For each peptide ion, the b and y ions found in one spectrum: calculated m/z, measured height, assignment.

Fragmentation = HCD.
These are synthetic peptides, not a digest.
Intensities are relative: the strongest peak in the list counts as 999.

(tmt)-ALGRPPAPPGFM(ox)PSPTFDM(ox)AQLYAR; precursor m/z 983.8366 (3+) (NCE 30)
175.119/290 = y1|301.207/320 = b1|314.211/40 = b4++|409.219/100 = y3
414.291/190 = b2|446.782/360 = b7++|471.313/30 = b3|495.308/140 = b8++
522.303/60 = y4|543.835/40 = b9++|572.345/80 = b10++|616.292/10 = y10++
627.414/230 = b4|645.880/380 = b11++|650.362/80 = y5|664.819/250 = y11++
708.335/50 = y12++|719.397/999 = b12++|721.399/170 = y6|756.861/190 = y13++
767.924/30 = b13++|811.440/619 = b14++|830.379/30 = y14++|868.435/460 = y7
892.557/320 = b7|910.490/140 = b16++|1029.477/150 = y18++|1041.538/549 = b18++
1115.055/30 = b19++|1130.530/190 = y9|1143.684/40 = b10|1150.574/120 = b20++
1162.048/40 = y21++|1214.603/60 = b21++|1231.578/50 = y10|1268.609/50 = y23++
1271.145/30 = b22++|1290.752/130 = b11|1325.151/100 = y24++|1328.630/420 = y11
1352.677/50 = b23++|1388.195/40 = b24++|1415.662/60 = y12|1437.787/120 = b12
1512.715/340 = y13

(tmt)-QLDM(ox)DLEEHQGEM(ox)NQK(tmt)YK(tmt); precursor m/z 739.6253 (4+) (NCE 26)
358.229/146 = b1|376.276/133 = y1|448.802/67 = y3++|471.313/107 = b2
512.831/53 = y4++|533.957/27 = y9+++|539.339/133 = y2|569.853/93 = y5++
579.643/186 = y10+++|586.340/320 = b3|622.658/67 = y11+++|643.371/80 = y6++
665.672/13 = y12+++|678.819/133 = b9++|703.366/280 = y13+++|707.892/999 = y7++
733.375/53 = b4|736.403/466 = y8++|742.848/120 = b10++|771.359/27 = b11++
800.432/280 = y9++|835.880/27 = b12++|848.402/386 = b5|866.758/13 = y17+++
868.961/120 = y10++|896.597/27 = y3|933.483/120 = y11++|961.486/93 = b6
998.004/40 = y12++|1090.529/146 = b7|1219.571/213 = b8

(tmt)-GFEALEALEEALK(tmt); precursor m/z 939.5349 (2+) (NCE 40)
287.192/370 = b1|376.276/979 = y1|434.260/360 = b2|489.360/370 = y2
560.397/430 = y3|563.303/999 = b3|634.340/999 = b4|689.440/260 = y4
747.424/569 = b5|818.482/250 = y5|876.466/969 = b6|931.566/180 = y6
947.504/759 = b7|1002.603/180 = y7|1060.588/340 = b8|1131.646/150 = y8
1189.630/230 = b9|1244.730/90 = y9|1315.767/60 = y10|1318.673/210 = b10
1389.710/130 = b11

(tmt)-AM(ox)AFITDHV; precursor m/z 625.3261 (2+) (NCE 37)
255.145/999 = y2|301.207/170 = b1|370.172/230 = y3|448.243/120 = b2
471.220/170 = y4|519.280/320 = b3|566.787/100 = b8++|666.348/490 = b4
731.372/30 = y6|779.432/210 = b5|802.409/30 = y7|880.480/80 = b6
995.507/460 = b7

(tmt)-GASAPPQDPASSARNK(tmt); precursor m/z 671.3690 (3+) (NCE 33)
358.229/20 = b2|376.276/10 = y1|445.261/30 = b3|490.319/10 = y2
516.298/160 = b4|530.309/999 = y8++|613.351/10 = b5|700.378/10 = y11++
748.905/100 = y12++|784.423/10 = y13++|827.939/30 = y14++|953.489/210 = b8
1059.611/20 = y8

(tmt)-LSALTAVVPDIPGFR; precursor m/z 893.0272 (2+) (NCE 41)
175.119/190 = y1|322.187/30 = y2|343.254/220 = b1|379.209/20 = y3
430.286/280 = b2|476.262/290 = y4|501.323/310 = b3|589.346/999 = y5
614.407/220 = b4|704.373/10 = y6|715.455/220 = b5|786.492/300 = b6
801.425/100 = y7|885.561/220 = b7|900.494/40 = y8|984.629/80 = b8
999.562/30 = y9|1070.599/50 = y10|1171.647/70 = y11|1196.709/30 = b10
1284.731/40 = y12|1355.768/30 = y13|1442.800/50 = y14

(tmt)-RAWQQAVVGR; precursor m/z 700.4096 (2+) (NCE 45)
175.119/929 = y1|232.140/210 = y2|331.209/170 = y3|386.271/210 = b1
430.277/90 = y4|450.256/999 = b5++|457.308/50 = b2|485.775/519 = b6++
501.314/140 = y5|535.309/130 = b7++|584.843/20 = b8++|629.373/90 = y6
643.388/140 = b3|757.432/130 = y7|771.446/260 = b4|899.505/200 = b5
970.542/240 = b6|1014.548/330 = y9|1069.610/100 = b7